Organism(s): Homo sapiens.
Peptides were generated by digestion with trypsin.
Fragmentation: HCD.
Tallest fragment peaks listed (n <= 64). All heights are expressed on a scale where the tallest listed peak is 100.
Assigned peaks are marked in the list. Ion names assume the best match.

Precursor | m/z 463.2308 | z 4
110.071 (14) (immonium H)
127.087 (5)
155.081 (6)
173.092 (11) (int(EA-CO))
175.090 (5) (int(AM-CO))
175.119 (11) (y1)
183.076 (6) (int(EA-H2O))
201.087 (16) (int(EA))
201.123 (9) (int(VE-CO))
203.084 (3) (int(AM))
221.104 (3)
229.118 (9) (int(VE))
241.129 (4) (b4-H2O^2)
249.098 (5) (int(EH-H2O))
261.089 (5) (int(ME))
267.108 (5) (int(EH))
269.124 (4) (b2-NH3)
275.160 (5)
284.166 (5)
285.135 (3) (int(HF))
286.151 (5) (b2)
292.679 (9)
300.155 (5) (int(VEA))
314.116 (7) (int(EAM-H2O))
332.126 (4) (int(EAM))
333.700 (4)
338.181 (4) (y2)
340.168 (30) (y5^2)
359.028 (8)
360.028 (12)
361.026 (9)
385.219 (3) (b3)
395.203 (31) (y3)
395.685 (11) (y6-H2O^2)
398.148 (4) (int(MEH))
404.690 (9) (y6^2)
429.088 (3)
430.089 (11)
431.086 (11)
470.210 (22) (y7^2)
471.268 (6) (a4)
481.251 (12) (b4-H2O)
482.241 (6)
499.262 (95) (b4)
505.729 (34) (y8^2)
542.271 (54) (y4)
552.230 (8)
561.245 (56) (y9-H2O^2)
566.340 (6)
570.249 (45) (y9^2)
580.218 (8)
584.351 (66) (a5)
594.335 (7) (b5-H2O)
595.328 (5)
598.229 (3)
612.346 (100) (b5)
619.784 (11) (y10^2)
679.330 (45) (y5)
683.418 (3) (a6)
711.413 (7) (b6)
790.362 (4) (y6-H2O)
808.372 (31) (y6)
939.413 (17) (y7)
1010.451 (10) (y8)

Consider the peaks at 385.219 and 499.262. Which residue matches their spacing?
A residue mass of 114.043, that of asparagine (N), matches the observed gap of 114.043.

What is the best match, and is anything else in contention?
ERVNIVEAMEHFGYR
Confidence: 99%

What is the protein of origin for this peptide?
Peptidyl-prolyl cis-trans isomerase A-like 4F (PPIAL4F, P0DN26), residues 134 to 148; the same sequence is also encoded elsewhere (other genes: 5).